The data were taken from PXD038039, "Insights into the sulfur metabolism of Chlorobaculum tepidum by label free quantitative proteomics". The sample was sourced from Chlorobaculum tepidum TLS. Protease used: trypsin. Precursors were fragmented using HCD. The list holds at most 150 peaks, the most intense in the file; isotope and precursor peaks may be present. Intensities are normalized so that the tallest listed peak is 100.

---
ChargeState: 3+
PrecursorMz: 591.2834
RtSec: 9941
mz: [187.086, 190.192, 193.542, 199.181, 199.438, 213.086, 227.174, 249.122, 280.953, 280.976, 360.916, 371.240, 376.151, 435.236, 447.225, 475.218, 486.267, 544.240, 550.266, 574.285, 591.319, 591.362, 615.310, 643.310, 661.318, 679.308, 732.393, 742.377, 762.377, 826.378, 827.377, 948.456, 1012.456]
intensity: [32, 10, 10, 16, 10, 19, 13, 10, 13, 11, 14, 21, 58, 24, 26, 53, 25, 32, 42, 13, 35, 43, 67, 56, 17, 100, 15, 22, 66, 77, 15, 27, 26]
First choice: VPDYVSVWFEDM(+15.99)IR 99%
Molecular formula: C82H118N18O24S; Calculated monoisotopic mass: 1770.8287 Da; Error: -0.2 ppm; Species: Chlorobaculum tepidum
Peak identities: y3 = 435.24, y4 = 550.27, y5 = 679.31, y6 = 826.38, y7 = 1012.46, b4 = 475.22, b5 = 574.29, b6 = 661.32, y3-64 = 371.24, y4-64 = 486.27, y5-64 = 615.31, y6-64 = 762.38, y7-64 = 948.46, b6-18 = 643.31, b7-18 = 742.38, a4 = 447.23, internal-PD = 213.09, internal-PDY = 376.15, y6 iso1 = 827.38